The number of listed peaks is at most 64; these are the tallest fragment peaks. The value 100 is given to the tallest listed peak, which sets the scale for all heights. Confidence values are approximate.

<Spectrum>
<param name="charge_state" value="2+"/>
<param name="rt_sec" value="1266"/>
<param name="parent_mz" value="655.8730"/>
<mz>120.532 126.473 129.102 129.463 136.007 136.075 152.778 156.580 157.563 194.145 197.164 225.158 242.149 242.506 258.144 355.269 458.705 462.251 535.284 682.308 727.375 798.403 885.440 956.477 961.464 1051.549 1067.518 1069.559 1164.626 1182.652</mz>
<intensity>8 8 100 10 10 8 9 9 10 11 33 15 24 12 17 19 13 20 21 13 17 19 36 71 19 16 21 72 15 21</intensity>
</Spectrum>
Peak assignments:
* 727.38 = y6
* 798.40 = y7 +A
* 885.44 = y8 +S
* 956.48 = y9 +A
* 1069.56 = y10 +I
* 535.28 = y10 2+
* 1182.65 = y11 +I
* 355.27 = b3 +KII
* 462.25 = b9 2+
* 1164.63 = b11 +LQ
* 129.10 = y1-H2O
* 258.14 = y2-NH3
* 1051.55 = y10-H2O
* 225.16 = b2-NH3
* 242.15 = internal-LQ
Top hit: KIIASAHSDLQK
Reliability: 0.99
Next best: none
Elemental formula: C57H99N17O18
Calculated mass: 1309.7354 Da
Precursor mass error: -3.0 ppm
Taxon: Flavobacterium johnsoniae
Order not fixed by the main ion series: H7-D9, L10-Q11

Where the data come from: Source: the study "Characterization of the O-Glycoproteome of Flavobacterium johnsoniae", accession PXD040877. Species of origin: Flavobacterium johnsoniae UW101. Conditions of this sample: strain: UW101; extract: SDS-PAGE gel bands, trypsin digest. The proteins had been digested by trypsin. The instrument in this experiment was Orbitrap Fusion Lumos.